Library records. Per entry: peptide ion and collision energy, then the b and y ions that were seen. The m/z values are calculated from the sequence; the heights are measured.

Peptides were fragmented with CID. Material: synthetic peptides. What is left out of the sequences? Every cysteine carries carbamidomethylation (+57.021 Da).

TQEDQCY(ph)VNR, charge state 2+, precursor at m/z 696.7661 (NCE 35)
1218.41,100 b9
1163.42,999 y8
1104.37,150 b8
1034.38,959 y7
1005.30,110 b7
919.35,70 y6
791.29,669 y5
762.27,80 b6
646.24,100 y9 2+
631.26,410 y4
602.24,140 b5
582.21,170 y8 2+
517.69,20 y7 2+
474.18,230 b4
460.18,30 y6 2+
396.15,20 y5 2+
388.23,320 y3
359.16,240 b3
289.16,270 y2
230.11,400 b2

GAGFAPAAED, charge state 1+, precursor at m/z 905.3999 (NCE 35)
777.34,70 y8
772.36,559 b9
720.32,10 y7
643.32,280 b8
573.25,230 y6
572.28,90 b7
502.21,999 y5
501.25,40 b6
404.19,20 b5
334.12,10 y3

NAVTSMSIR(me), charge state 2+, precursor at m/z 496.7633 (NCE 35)
807.44,340 y7
708.37,999 y6
691.31,20 b7
607.32,170 y5
604.28,30 b6
520.29,60 y4
473.24,30 b5
439.74,30 y8 2+
404.22,40 y7 2+
389.25,70 y3
386.20,100 b4
302.22,50 y2
285.16,440 b3
189.13,20 y1
186.09,100 b2

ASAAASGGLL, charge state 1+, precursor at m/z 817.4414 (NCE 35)
746.40,12 y9
686.35,999 b9
659.37,59 y8
588.34,83 y7
573.26,131 b8
517.30,95 y6
516.24,36 b7
459.22,48 b6
446.26,107 y5
372.19,36 b5
301.15,12 b4

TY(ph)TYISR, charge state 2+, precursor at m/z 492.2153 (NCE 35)
882.38,60 y6
809.31,10 b6
722.28,70 b5
639.35,999 y5
609.20,130 b4
538.30,250 y4
446.13,190 b3
441.69,20 y6 2+
375.24,220 y3
345.08,589 b2
262.15,390 y2
175.12,40 y1

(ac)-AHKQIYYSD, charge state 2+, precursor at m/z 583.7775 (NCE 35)
1033.51,20 b8
946.48,699 b7
916.44,220 y7
788.35,60 y6
783.41,999 b6
660.29,60 y5
620.35,929 b5
547.20,330 y4
527.25,470 y8 2+
517.26,450 b8 2+
507.27,320 b4
473.74,509 b7 2+
458.72,10 y7 2+
392.21,80 b6 2+
384.14,320 y3
379.21,160 b3
251.11,400 b2
221.08,350 y2

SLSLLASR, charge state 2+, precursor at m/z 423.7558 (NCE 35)
672.39,20 b7
646.39,999 y6
585.36,80 b6
559.36,120 y5
514.32,180 b5
446.27,310 y4
401.24,80 b4
333.19,350 y3
323.70,50 y6 2+
288.16,80 b3
262.15,120 y2
201.12,320 b2
175.12,20 y1

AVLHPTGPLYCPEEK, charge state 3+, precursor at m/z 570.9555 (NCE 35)
1209.61,20 b11
1049.58,110 b10
938.43,120 y7
886.51,569 b9
825.34,999 y6
820.41,20 y14 2+
782.88,220 b14 2+
773.43,60 b8
770.88,829 y13 2+
718.36,90 b13 2+
714.33,40 y12 2+
676.38,210 b7
662.28,909 y5
645.81,100 y11 2+
619.36,30 b6
605.31,579 b11 2+
546.76,70 y9 2+
525.29,669 b10 2+
518.31,190 b5
502.25,729 y4
443.76,509 b9 2+
421.26,60 b4
413.18,729 y6 2+
405.20,10 y3
387.22,509 b8 2+
331.64,170 y5 2+
284.20,20 b3
276.16,60 y2
251.63,40 y4 2+
171.11,20 b2

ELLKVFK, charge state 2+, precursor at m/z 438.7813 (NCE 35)
747.51,30 y6
730.45,350 b6
634.43,999 y5
583.38,60 b5
521.34,549 y4
484.31,30 b4
393.25,609 y3
374.26,300 y6 2+
356.22,50 b3
317.72,180 y5 2+
294.18,450 y2
243.13,230 b2
242.66,110 b4 2+
147.11,240 y1

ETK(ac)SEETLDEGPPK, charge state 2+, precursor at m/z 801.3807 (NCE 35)
1371.66,10 y12
1358.60,20 b12
1261.54,240 b11
1204.52,160 b10
1201.56,809 y11
1114.53,400 y10
1075.48,70 b9
985.48,999 y9
960.45,120 b8
856.44,749 y8
847.37,60 b7
755.39,430 y7
746.32,80 b6
736.86,50 y13 2+
728.33,270 b13 2+
686.34,679 y12 2+
679.80,10 b12 2+
642.31,939 y6
631.28,30 b11 2+
617.28,280 b5
602.76,130 b10 2+
601.28,30 y11 2+
557.77,60 y10 2+
538.24,30 b9 2+
527.28,350 y5
488.24,30 b4
428.72,10 y8 2+
401.20,80 b3
398.24,480 y4
341.22,589 y3
244.17,40 y2

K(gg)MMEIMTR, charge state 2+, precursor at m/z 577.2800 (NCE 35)
979.44,50 b7
911.41,130 y7
878.39,90 b6
780.37,999 y6
747.35,200 b5
649.33,380 y5
634.27,120 b4
520.29,879 y4
505.23,260 b3
490.22,10 b7 2+
407.21,380 y3
390.69,30 y6 2+
374.19,310 b2
317.64,20 b4 2+
276.17,120 y2
260.65,10 y4 2+
175.12,30 y1